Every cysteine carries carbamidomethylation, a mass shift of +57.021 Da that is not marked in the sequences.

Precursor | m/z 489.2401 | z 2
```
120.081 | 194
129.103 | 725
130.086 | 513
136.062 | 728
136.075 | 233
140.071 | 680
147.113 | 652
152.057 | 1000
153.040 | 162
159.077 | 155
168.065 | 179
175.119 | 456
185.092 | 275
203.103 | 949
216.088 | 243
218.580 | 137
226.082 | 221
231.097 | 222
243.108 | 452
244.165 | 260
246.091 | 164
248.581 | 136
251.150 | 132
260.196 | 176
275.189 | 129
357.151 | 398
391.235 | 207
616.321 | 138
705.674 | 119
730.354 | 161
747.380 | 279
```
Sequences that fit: {"TENQNMIK": 0.98}
Molecular formula: C39H68N12O15S | Calculated mass: 976.4648 Da | Precursor mass error: +0.9 ppm | Explained intensity: 41% | Bond coverage: 4 of 7 | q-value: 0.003 | Source protein: Lipoprotein (PMI1534, B4EXW7) | Protein positions: 118-125 | Species: Proteus mirabilis | Order taken from the database: T1-E2, N3-N5
Peak identities:
129.103 y1-H2O
130.086 y1-NH3
147.113 y1
203.103 a2
231.097 b2
260.196 y2
357.151 int NQN
391.235 y3
730.354 y6-NH3
747.380 y6

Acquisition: Organisms in this study: Candida albicans and Proteus mirabilis HI4320. Recorded for this sample: strain: HI4320; medium: KBM cell culture medium; treatment: none (unconditioned medium); time: 5 h. Digest: trypsin. Acquisition was done on Q Exactive HF.